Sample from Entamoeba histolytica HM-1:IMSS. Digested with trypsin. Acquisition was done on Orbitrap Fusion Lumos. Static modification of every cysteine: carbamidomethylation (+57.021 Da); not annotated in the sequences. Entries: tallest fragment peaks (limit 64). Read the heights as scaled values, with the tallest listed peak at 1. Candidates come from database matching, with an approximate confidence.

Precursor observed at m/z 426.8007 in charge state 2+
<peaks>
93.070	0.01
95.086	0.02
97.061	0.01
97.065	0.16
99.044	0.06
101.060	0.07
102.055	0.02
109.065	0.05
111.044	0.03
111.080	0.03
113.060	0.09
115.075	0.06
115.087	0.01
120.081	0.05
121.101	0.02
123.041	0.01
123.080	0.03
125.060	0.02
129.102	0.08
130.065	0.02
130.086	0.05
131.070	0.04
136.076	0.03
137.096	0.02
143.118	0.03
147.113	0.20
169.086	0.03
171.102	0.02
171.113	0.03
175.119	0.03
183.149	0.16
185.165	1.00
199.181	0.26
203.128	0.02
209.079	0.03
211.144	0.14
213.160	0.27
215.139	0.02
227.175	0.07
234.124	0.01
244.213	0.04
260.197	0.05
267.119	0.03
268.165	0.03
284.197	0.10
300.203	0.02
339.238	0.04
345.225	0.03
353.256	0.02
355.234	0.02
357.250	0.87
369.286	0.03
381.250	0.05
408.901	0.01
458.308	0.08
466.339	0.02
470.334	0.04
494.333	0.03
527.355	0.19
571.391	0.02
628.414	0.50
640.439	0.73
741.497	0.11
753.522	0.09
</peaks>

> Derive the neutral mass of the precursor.
In daltons, 851.587, from (m/z − 1.00728) × 2.

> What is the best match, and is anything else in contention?
VILGIPIK
Posterior probability: 99%
Other possibilities: nothing close

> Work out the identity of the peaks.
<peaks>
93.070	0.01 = ?
95.086	0.02 = ?
97.061	0.01 = ?
97.065	0.16 = ?
99.044	0.06 = ?
101.060	0.07 = ?
102.055	0.02 = ?
109.065	0.05 = ?
111.044	0.03 = ?
111.080	0.03 = ?
113.060	0.09 = ?
115.075	0.06 = ?
115.087	0.01 = ?
120.081	0.05 = ?
121.101	0.02 = ?
123.041	0.01 = ?
123.080	0.03 = ?
125.060	0.02 = ?
129.102	0.08 = y1-H2O
130.065	0.02 = ?
130.086	0.05 = y1-NH3
131.070	0.04 = ?
136.076	0.03 = ?
137.096	0.02 = ?
143.118	0.03 = int LG-CO
147.113	0.20 = y1
169.086	0.03 = ?
171.102	0.02 = ?
171.113	0.03 = int LG
175.119	0.03 = ?
183.149	0.16 = int IP-CO
185.165	1.00 = a2
199.181	0.26 = int IL-CO
203.128	0.02 = ?
209.079	0.03 = ?
211.144	0.14 = int IP
213.160	0.27 = b2
215.139	0.02 = ?
227.175	0.07 = int IL
234.124	0.01 = ?
244.213	0.04 = ?
260.197	0.05 = y2
267.119	0.03 = ?
268.165	0.03 = int GIP
284.197	0.10 = int ILG
300.203	0.02 = ?
339.238	0.04 = y3-H2O
345.225	0.03 = ?
353.256	0.02 = ?
355.234	0.02 = ?
357.250	0.87 = y3
369.286	0.03 = ?
381.250	0.05 = int LGIP
408.901	0.01 = ?
458.308	0.08 = ?
466.339	0.02 = ?
470.334	0.04 = y4
494.333	0.03 = ?
527.355	0.19 = y5
571.391	0.02 = ?
628.414	0.50 = ?
640.439	0.73 = y6
741.497	0.11 = ?
753.522	0.09 = y7
</peaks>

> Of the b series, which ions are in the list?
b2.